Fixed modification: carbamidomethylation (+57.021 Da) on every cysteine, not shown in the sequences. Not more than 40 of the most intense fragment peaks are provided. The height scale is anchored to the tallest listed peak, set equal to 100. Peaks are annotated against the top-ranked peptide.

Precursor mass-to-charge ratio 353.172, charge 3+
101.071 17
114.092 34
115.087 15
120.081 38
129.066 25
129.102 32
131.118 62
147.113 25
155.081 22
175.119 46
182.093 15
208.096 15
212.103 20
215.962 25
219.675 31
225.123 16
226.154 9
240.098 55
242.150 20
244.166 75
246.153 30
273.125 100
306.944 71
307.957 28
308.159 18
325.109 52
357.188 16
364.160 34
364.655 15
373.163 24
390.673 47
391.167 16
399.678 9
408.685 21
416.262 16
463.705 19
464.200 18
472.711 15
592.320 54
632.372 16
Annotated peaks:
101.071	immonium Q
120.081	immonium F
175.119	y1
225.123	b2-NH3
242.150	b2
246.153	y2
357.188	y3-NH3
364.160	y6-H2O 2+
364.655	y6-NH3 2+
373.163	y6 2+
399.678	y7-H2O 2+
408.685	y7 2+
463.705	y8-H2O 2+
464.200	y8-NH3 2+
472.711	y8 2+
592.320	y5
Potential peptides:
#1 LQAEAFQAR, carrying an aluminium ion in place of three protons (+23.958 Da) at an undetermined site, 90%
Source protein: Apolipoprotein E (APOE, P02649)
Location: 270-278
Measured neutral mass: 1056.494 Da

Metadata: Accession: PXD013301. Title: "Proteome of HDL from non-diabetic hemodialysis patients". Organism: Homo sapiens. Experimental condition: material: HDL from plasma; clinical group: healthy control (potential kidney donor). Cleaved with trypsin. Which instrument? Q Exactive.